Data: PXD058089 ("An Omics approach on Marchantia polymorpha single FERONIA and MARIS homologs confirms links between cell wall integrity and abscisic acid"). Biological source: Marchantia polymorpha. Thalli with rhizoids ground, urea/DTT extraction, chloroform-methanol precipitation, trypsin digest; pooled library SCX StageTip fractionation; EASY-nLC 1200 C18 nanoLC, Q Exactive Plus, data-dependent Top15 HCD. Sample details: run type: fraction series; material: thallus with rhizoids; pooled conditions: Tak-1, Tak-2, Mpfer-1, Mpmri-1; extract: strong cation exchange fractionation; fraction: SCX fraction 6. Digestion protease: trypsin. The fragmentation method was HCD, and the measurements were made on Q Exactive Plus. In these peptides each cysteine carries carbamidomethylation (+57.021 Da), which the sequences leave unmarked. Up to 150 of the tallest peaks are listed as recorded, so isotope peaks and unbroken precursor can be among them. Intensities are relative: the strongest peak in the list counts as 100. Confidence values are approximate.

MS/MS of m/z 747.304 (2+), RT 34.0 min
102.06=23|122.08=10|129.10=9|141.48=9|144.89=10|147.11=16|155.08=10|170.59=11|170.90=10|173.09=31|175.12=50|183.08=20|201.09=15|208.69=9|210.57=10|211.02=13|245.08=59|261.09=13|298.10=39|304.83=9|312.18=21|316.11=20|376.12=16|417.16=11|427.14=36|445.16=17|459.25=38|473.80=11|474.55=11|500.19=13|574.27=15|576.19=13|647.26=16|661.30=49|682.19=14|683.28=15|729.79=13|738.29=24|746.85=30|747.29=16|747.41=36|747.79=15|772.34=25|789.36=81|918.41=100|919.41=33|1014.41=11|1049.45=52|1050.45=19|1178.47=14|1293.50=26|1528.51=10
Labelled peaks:
175.12,y1 +R
312.18,y2 +H
459.25,y3 +F
574.27,y4 +D
661.30,y5 +S
789.36,y6 +Q
918.41,y7 +E
1049.45,y8 +M
1293.50,y10 +DE
647.26,y10++
201.09,b2 +EA
316.11,b3 +D
445.16,b4 +E
576.19,b5 +M
772.34,y6-NH3
183.08,b2-H2O
298.10,b3-H2O
427.14,b4-H2O
102.06,a1
173.09,a2
738.29,precursor-H2O++
245.08,internal-DE
261.09,internal-EM
376.12,internal-DEM
919.41,y7 13C
Likeliest peptide: EADEMEQSDFHR (0.99)
Modifications: none; Chemical formula: C60H88N18O25S; Calculated mass: 1492.5889 Da; Explained intensity: 70%; Cleavages seen: 10 of 11; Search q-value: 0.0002; Precursor neutral mass: 1492.593 Da; Order taken from the database: E1-A2